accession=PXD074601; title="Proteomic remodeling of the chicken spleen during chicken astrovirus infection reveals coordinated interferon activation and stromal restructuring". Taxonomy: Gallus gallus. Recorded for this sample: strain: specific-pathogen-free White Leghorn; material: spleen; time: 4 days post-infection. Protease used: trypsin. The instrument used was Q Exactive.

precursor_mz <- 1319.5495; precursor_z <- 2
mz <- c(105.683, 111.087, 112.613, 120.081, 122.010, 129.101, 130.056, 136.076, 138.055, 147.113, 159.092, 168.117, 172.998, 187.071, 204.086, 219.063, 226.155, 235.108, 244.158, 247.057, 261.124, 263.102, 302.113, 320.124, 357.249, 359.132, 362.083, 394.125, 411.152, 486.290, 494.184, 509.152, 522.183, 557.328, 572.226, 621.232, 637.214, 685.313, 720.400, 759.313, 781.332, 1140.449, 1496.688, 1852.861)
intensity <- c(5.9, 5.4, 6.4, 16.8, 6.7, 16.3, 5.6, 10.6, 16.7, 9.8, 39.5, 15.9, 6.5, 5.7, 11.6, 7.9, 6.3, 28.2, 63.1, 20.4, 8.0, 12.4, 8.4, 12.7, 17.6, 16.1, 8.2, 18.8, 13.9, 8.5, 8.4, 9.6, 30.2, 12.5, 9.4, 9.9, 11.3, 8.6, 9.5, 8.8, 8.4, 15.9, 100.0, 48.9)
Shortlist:
1) DFGWDPC(+45.99)FQPDGYDQTYAELPK, probability 90%
Modifications: methylthio (MMTS) blocking on C7; Share of listed intensity explained: 58%; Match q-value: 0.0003; Organism: Gallus gallus; Residues the ladder does not order: D1-F2, W4-D5, P6-Q9, P10-Y17, L20-P21
Fragment ions: 120.081 (Imm-F), 129.101 (y1-H2O+), 136.076 (Imm-Y), 147.113 (y1+), 159.092 (Imm-W), 219.063 (PC(+45.99)-CO internal), 226.155 (y2-H2O+), 235.108 (a2+), 247.057 (PC(+45.99) internal), 263.102 (b2+), 302.113 (b3-H2O+), 320.124 (b3+), 357.249 (y3+), 359.132 (GWD internal), 362.083 (DPC(+45.99) internal), 394.125 (PC(+45.99)F internal), 486.290 (y4+), 509.152 (DPC(+45.99)F internal), 522.183 (PC(+45.99)FQ internal), 557.328 (y5+), 621.232 (b5+), 1496.688 (y13+)